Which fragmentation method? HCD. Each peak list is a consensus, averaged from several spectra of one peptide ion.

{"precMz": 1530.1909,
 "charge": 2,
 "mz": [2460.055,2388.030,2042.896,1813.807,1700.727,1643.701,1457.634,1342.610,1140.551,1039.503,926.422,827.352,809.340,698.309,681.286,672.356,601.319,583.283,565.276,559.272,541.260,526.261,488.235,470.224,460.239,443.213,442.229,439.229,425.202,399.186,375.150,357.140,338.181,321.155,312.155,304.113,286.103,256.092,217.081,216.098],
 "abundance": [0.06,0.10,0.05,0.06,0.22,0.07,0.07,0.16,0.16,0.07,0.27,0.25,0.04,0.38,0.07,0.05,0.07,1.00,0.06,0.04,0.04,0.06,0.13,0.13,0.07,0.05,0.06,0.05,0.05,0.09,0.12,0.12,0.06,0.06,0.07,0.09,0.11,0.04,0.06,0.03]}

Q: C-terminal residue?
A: Arginine (R).

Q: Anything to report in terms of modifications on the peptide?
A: Yes, this peptide carries deamidation on N25.

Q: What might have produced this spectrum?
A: ASDTLLAGGTMNNLGGEDSDTIVEN[Deamidated]GSTYR
Estimated confidence: very high, 99%
Alternatives: none found

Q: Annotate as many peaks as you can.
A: 216.10 (internal-GGT), 217.08 (internal-DT), 256.09 (b3-H2O), 286.10 (internal-SDT-H2O), 304.11 (internal-SDT), 321.16 (y2-NH3), 338.18 (y2), 357.14 (b4-H2O), 375.15 (b4), 439.23 (y3), 460.24 (a5), 470.22 (b5-H2O), 488.24 (b5), 526.26 (y4), 565.28 (y5-H2O), 583.28 (y5), 601.32 (b6), 672.36 (b7), 681.29 (y6-NH3), 698.31 (y6), 809.34 (y7-H2O), 827.35 (y7), 926.42 (y8), 1039.50 (y9), 1140.55 (y10), 1342.61 (y12), 1457.63 (y13), 1643.70 (y15), 1700.73 (y16), 1813.81 (y17), 2388.03 (y23), 2460.06 (b25-NH3)

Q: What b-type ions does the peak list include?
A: b4, b5, b6 and b7.

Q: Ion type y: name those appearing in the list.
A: y2, y3, y4, y5, y6, y7, y8, y9, y10, y12, y13, y15, y16, y17 and y23.